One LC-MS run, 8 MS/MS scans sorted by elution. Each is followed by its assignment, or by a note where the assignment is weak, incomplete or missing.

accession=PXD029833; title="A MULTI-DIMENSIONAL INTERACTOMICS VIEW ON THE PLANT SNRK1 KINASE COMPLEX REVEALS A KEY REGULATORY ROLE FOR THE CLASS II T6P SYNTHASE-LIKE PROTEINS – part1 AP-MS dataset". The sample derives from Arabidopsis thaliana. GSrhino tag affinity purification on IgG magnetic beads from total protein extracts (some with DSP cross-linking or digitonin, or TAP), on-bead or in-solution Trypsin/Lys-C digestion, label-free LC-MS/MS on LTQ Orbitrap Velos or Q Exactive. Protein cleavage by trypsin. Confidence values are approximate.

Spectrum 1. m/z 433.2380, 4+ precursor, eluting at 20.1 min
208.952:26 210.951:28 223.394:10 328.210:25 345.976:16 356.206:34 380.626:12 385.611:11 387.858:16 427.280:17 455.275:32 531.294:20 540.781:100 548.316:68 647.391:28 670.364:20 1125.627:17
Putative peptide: RQAVTNPTNTVSGTKR (0.90)
Precursor neutral mass: 1728.923 Da
Peak identities: 548.316 is y5+, 356.206 is b3+, 455.275 is b4+, 647.391 is y6+, 328.210 is a3+, 531.294 is y5-NH3+, 670.364 is b6+, 427.280 is a4+

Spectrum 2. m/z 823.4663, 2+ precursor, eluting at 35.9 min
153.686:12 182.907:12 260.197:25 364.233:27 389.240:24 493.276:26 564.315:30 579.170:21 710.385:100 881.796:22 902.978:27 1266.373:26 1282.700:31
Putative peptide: LLHEASGHIVTVELK (0.90)
Precursor neutral mass: 1644.918 Da
Peak identities: 710.385 is y13++, 1282.700 is y12+, 564.315 is b5+, 364.233 is b3+, 493.276 is b4+, 260.197 is y2+, 389.240 is y3+

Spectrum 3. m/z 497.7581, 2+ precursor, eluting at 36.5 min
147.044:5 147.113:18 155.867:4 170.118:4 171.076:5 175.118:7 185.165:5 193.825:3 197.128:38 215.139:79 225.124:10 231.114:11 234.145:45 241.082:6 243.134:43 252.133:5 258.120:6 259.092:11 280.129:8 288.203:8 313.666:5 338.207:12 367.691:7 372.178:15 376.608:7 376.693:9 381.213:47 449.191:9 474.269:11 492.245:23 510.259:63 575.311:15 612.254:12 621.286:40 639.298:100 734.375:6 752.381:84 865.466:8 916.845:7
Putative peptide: ELLEEFSK (0.99)
Precursor neutral mass: 993.502 Da
Peak identities: 639.298 is y5+, 752.381 is y6+, 215.139 is a2+, 510.259 is y4+, 381.213 is y3+, 234.145 is y2+, 243.134 is b2+, 621.286 is y5-H2O+, 492.245 is y4-H2O+, 147.113 is y1+, 372.178 is LEE internal, 338.207 is b3-H2O+, 259.092 is EE internal, 225.124 is b2-H2O+, 376.693 is y6++, 865.466 is y7+, 367.691 is y6-H2O++, 241.082 is EE-H2O internal, 734.375 is y6-H2O+

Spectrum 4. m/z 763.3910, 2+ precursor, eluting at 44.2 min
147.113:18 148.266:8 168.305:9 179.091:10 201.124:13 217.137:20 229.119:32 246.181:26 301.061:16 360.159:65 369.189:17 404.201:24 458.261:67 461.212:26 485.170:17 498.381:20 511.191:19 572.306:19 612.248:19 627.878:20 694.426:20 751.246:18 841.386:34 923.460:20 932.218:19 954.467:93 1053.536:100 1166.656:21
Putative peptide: LDMIVIDMHPDVK (0.99)
Precursor neutral mass: 1524.767 Da
Peak identities: 1053.536 is y9+, 954.467 is y8+, 458.261 is y4+, 360.159 is b3+, 841.386 is y7+, 229.119 is b2+, 246.181 is y2+, 572.306 is b5+, 147.113 is y1+, 201.124 is a2+

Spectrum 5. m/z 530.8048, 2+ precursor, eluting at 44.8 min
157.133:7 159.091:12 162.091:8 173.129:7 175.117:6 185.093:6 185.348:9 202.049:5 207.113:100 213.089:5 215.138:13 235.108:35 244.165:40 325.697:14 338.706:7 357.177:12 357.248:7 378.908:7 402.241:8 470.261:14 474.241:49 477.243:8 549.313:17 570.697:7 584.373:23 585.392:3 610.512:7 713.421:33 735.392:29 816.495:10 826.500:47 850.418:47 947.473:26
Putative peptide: SFLELNLPK (0.99)
Precursor neutral mass: 1059.595 Da
Peak identities: 207.113 is a2+, 826.500 is y7+, 244.165 is y2+, 235.108 is b2+, 713.421 is y6+, 584.373 is y5+, 470.261 is LELN internal, 357.177 is ELN internal, 477.243 is b4+, 357.248 is y3+

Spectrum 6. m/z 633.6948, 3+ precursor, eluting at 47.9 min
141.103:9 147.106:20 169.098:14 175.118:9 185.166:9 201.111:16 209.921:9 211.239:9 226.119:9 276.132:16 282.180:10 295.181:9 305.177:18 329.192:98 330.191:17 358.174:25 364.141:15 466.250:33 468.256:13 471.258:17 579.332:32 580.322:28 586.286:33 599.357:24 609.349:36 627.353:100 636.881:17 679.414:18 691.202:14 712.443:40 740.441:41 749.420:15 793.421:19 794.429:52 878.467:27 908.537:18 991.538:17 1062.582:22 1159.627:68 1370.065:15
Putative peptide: RIGVNSIPAIEEVNIFK (0.90)
Precursor neutral mass: 1898.063 Da
Peak identities: 627.353 is b6+, 1159.627 is y10+, 740.441 is b7+, 712.443 is a7+, 609.349 is b6-H2O+, 580.322 is y10++, 878.467 is y7+, 358.174 is GVNS internal, 1062.582 is y9+, 908.537 is b9+, 305.177 is b6-H2O++, 991.538 is y8+, 749.420 is y6+, 282.180 is IPA internal

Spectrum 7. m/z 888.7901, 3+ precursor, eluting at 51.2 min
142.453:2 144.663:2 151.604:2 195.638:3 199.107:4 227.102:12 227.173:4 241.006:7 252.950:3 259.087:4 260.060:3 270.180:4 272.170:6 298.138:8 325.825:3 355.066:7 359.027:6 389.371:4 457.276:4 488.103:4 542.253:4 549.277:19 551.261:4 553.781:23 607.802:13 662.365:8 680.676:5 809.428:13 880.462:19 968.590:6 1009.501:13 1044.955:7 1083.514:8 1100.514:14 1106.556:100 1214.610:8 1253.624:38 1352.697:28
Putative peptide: LLSEAAENGSQLVVFPEAFIGGYPR (0.90)
Precursor neutral mass: 2663.348 Da
Peak identities: 1106.556 is y10+, 1253.624 is y11+, 1352.697 is y12+, 553.781 is y10++, 880.462 is y8+, 549.277 is y5+, 1100.514 is b11+, 809.428 is y7+, 1009.501 is y9+, 227.102 is PE internal, 662.365 is y6+, 298.138 is PEA internal, 272.170 is y2+, 227.173 is b2+, 199.107 is PE-CO internal

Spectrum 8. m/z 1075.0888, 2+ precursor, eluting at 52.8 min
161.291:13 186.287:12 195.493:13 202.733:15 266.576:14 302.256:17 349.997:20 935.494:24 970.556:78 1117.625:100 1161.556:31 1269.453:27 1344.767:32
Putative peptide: LATIMFQNIFPAIDINTVK (0.60); or something unlisted (0.40)
Precursor neutral mass: 2148.163 Da
Peak identities: 1117.625 is y10+, 970.556 is y9+, 1344.767 is y12+